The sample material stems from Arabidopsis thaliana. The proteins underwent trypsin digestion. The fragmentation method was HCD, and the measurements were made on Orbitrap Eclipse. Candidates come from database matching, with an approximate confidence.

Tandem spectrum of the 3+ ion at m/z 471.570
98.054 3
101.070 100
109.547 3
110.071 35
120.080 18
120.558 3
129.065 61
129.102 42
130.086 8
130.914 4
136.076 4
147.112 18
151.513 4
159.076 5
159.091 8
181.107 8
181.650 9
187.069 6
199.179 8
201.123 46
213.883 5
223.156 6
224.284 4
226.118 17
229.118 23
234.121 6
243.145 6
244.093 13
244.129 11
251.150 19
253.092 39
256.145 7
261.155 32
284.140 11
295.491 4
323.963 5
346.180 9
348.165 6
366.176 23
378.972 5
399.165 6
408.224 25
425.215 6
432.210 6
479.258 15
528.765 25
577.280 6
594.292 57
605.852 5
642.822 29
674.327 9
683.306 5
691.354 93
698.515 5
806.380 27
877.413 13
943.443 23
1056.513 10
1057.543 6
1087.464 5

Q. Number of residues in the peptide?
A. The peptide is 12 residues long.

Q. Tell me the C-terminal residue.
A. K = lysine.

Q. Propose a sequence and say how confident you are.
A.
#1 GADILHDPWFNK: very strong, 99%

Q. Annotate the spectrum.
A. [(147.112, "y1"), (261.155, "y2"), (408.224, "y3"), (691.354, "y5"), (346.180, "y5^2"), (806.380, "y6"), (943.443, "y7"), (1056.513, "y8"), (528.765, "y8^2"), (642.822, "y10^2"), (129.065, "b2"), (244.093, "b3"), (129.102, "y1-H2O"), (130.086, "y1-NH3"), (243.145, "y2-H2O"), (244.129, "y2-NH3"), (577.280, "y4-NH3"), (674.327, "y5-NH3"), (101.070, "a2"), (159.076, "int AD-CO"), (187.069, "int AD"), (201.123, "int DI-CO"), (223.156, "int LH-CO"), (229.118, "int DI"), (251.150, "int LH"), (253.092, "int HD"), (256.145, "int PW-CO"), (284.140, "int PW"), (366.176, "int LHD"), (399.165, "int DPW"), (479.258, "int DILH"), (110.071, "immonium H"), (120.080, "immonium F"), (159.091, "immonium W")]

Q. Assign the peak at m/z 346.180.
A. m/z 346.180 is identified as y5^2, representing the last 5 residues (PWFNK), charge 2+.

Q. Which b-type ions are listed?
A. b2 and b3.

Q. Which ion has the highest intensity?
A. That peak, m/z 101.070, is a2: the first 2 residues (GA), charge 1+, minus CO.

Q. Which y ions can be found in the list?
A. y1, y2, y3, y5, y6, y7, y8 and y10.